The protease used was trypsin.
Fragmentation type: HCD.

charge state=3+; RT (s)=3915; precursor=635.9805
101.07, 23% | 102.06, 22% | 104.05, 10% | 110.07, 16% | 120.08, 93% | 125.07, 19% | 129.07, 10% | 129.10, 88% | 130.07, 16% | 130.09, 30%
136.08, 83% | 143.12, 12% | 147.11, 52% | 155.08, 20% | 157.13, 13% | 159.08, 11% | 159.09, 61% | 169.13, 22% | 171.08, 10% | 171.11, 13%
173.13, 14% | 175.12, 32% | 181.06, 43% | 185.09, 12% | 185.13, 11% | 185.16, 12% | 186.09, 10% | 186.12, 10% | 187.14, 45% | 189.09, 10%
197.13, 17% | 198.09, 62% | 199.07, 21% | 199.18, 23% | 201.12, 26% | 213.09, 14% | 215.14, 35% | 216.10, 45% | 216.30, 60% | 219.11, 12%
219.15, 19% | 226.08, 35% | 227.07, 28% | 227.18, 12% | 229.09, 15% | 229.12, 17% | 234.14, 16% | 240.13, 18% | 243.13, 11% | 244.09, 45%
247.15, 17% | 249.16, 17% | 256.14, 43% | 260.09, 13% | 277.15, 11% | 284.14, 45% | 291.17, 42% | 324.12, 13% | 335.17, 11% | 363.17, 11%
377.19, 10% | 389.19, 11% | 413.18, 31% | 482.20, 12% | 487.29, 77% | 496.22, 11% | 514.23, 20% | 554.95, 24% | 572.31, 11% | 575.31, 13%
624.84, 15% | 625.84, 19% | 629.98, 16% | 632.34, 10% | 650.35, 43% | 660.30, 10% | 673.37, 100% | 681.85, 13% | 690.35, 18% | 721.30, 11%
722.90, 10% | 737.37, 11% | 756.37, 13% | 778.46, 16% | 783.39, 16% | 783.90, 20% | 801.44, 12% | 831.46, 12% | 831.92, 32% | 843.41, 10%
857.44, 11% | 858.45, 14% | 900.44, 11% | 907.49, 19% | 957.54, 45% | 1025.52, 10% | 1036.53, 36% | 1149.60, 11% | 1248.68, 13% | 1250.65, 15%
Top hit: QDPWETIEEKYPVGSK, firm, 99%
PTMs: none; Chemical formula: C86H128N20O29; Monoisotopic mass: 1904.9156 Da; Bonds covered: 13 of 15; Order not fixed by the main ion series: Q1-D2, P12-V13
Peak assignments:
147.11	y1
234.14	y2
291.17	y3
487.29	y5
650.35	y6
778.46	y7
907.49	y8
1036.53	y9
1149.60	y10
575.31	y10^2+
1250.65	y11
625.84	y11^2+
690.35	y12^2+
783.39	y13^2+
831.92	y14^2+
554.95	y14^3+
244.09	b2
129.10	y1-H2O
130.09	y1-NH3
632.34	y6-H2O
681.85	y12-NH3^2+
226.08	b2-H2O
227.07	b2-NH3
324.12	b3-NH3
101.07	a1
216.10	a2
629.98	precursor-H2O^3+
413.18	internal-PWE
514.23	internal-PWET
102.06	Imm-E
136.08	Imm-Y
159.09	Imm-W
783.90	y13^2+ M+1